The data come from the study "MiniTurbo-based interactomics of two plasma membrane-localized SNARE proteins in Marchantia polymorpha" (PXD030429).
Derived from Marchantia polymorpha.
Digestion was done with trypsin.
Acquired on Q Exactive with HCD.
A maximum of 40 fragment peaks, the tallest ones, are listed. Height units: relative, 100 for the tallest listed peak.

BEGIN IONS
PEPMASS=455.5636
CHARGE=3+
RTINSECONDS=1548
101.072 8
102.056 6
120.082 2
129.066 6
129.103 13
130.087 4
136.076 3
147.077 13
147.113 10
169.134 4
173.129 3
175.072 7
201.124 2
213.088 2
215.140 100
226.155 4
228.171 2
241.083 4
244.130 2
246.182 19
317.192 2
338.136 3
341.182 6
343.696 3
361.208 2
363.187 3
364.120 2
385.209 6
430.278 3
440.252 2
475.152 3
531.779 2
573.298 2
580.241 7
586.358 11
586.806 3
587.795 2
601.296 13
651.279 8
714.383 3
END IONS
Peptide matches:
1. SSQTM[Oxidation]DIPKDVK | 0.99
Mods: oxidation on M5; Formula: C56H97N15O22S; Precursor error: +2.7 ppm; Protein: Large ribosomal subunit protein uL6 alpha-beta domain-containing protein (AXG93_1913s1940, A0A176WLA8); Position in protein: 6-17; Species: Marchantia polymorpha
Annotation: {"101.072": "Q immonium", "129.103": "y1-H2O+", "130.087": "y1-NH3+", "147.077": "a2+", "147.113": "y1+", "175.072": "b2+", "228.171": "y2-H2O+", "246.182": "y2+", "341.182": "internal PKD", "361.208": "y3+", "364.120": "internal TM[Oxidation]D", "440.252": "internal PKDV", "531.779": "y9++", "586.358": "y5+", "586.806": "y10-H2O++"}